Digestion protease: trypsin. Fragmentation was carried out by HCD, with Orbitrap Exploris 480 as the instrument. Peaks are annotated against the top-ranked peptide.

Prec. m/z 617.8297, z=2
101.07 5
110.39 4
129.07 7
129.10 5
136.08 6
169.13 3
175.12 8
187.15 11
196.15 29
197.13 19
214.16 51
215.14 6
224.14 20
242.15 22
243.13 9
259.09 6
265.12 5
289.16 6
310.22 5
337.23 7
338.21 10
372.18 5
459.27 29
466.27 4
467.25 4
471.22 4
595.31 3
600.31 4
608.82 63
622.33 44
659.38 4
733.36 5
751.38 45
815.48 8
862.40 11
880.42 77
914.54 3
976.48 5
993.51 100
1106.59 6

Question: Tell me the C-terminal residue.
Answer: R, that is, arginine.

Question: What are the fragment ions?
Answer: 175.12 (y1 +R); 289.16 (y2 +N); 459.27 (y4 +GL); 622.33 (y5 +Y); 751.38 (y6 +E); 880.42 (y7 +E); 993.51 (y8 +I); 1106.59 (y9 +I); 242.15 (b2 +QI); 733.36 (y6-18); 862.40 (y7-18); 976.48 (y8-17); 224.14 (b2-18); 337.23 (b3-18); 338.21 (b3-17); 466.27 (b4-18); 467.25 (b4-17); 595.31 (b5-18); 101.07 (a1); 214.16 (a2); 608.82 (p-18^2); 243.13 (int IE); 259.09 (int EE); 372.18 (int IEE); 136.08 (Imm-Y)

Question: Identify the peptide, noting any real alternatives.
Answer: QIIEEYGLNR (99%)